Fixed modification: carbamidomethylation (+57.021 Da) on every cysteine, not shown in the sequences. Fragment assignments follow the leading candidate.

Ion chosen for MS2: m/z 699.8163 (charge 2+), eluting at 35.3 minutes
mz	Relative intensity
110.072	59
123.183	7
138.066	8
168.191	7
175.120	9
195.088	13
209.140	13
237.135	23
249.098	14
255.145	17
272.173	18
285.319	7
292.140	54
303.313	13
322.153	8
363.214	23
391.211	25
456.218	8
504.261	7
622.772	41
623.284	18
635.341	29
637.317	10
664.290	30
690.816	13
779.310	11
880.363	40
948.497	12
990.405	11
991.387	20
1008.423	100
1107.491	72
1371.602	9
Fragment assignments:
110.072  imm(H)
175.120  y1
195.088  internal-GH
209.140  internal-HV-CO
237.135  internal-HV
255.145  y2-NH3
272.173  y2
292.140  b3
363.214  a4
391.211  b4
504.261  y4
622.772  y10(2+)
664.290  y5
690.816  precursor-H2O(2+)
779.310  y6
880.363  y7
990.405  y8-H2O
991.387  y8-NH3
1008.423  y8
1107.491  y9
Candidate sequences:
- PGHVQTDCTMPR	0.99
Molecular formula: C56H91N19O19S2
Calculated monoisotopic mass: 1397.6180 Da
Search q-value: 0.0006

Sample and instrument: Cleaved with trypsin. How were the ions fragmented? By HCD.